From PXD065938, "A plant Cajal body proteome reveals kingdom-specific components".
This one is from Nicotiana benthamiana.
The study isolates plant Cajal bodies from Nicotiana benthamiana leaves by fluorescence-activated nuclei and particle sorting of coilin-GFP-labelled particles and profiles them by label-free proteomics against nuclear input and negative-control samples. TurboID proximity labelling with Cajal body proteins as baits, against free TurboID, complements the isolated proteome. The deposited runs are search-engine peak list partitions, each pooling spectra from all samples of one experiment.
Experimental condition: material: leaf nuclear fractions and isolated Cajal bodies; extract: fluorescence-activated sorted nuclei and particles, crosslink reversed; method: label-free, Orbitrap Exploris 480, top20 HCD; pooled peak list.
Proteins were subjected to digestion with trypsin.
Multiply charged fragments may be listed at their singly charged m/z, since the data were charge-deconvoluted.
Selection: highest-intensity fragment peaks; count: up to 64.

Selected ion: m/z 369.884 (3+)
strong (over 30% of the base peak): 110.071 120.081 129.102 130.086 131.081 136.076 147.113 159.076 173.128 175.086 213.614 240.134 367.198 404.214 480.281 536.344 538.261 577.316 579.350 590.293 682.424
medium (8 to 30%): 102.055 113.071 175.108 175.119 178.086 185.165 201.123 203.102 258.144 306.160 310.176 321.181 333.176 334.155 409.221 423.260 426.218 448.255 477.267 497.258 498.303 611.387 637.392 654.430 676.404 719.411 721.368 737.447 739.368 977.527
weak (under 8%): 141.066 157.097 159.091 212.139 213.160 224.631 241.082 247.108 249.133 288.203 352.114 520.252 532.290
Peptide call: LRVELAHGGR, highly likely
Modifications: none
Elemental formula: C47H82N18O13
Cleavages seen: 4 of 9
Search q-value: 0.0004
Neutral mass: 1106.630 Da
Order taken from the database: L1-E4, H7-G9
What each peak is: immonium H (110.071), y4 2+ (213.614), b6 (682.424), b4 (498.303), y4 (426.218), b5 (611.387), y1 (175.119), a6 (654.430), y7-H2O (721.368), y5 (497.258), immonium E (102.055), y9-NH3 (977.527), y5 2+ (249.133)